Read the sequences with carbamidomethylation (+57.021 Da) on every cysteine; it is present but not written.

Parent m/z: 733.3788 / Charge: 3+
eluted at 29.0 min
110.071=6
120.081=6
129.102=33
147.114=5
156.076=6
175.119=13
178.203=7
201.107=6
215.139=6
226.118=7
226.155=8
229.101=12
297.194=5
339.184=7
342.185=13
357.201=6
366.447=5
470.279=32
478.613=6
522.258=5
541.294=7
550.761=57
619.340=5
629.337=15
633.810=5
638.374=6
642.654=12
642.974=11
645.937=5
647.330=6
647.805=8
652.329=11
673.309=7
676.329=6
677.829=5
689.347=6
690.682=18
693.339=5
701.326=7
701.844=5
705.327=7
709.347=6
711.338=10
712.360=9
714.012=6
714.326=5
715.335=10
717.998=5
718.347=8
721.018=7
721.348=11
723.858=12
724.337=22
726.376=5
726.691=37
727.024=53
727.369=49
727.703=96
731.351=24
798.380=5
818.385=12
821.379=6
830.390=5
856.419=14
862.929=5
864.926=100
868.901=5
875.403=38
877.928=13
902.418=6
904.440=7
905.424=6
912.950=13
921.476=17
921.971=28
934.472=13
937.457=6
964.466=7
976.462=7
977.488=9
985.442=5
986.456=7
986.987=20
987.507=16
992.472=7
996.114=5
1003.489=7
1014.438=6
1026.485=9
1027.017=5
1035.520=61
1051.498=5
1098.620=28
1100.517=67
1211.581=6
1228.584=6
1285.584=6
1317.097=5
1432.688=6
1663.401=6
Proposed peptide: KPMLPAKFGQPQGSPCEVAR (very high)
Formula: C96H156N28O27S2
Calculated monoisotopic mass: 2197.1136 Da
Bonds covered: 14 of 19
What each peak is: {"imm(F)": 120.081, "y1": 175.119, "int. PM-CO": 201.107, "int. QP": 226.118, "b2": 226.155, "int. PM": 229.101, "int. PAK": 297.194, "b3-H2O": 339.184, "int. PML": 342.185, "b3": 357.201, "b4": 470.279, "b10-NH3++": 541.294, "y10++": 550.761, "int. PAKFGQ": 629.337, "b6": 638.374, "y19+++": 690.682, "y6-NH3": 714.326, "precursor-H2O+++": 727.369, "precursor-NH3+++": 727.703, "y6": 731.351, "y7": 818.385, "y16-NH3++": 856.419, "b16++": 862.929, "y16++": 864.926, "y8": 875.403, "y17-NH3++": 912.950, "y17++": 921.476, "y17++ M+1": 921.971, "y9-H2O": 985.442, "y18++": 986.987, "b19-H2O++": 1003.489, "y19-NH3++": 1027.017, "y19++": 1035.520, "b10": 1098.620, "y10": 1100.517, "y11": 1228.584, "y12": 1285.584, "y13": 1432.688}

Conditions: The sample: run type: standard. Fragmentation by HCD. These are synthetic peptides, not a digest.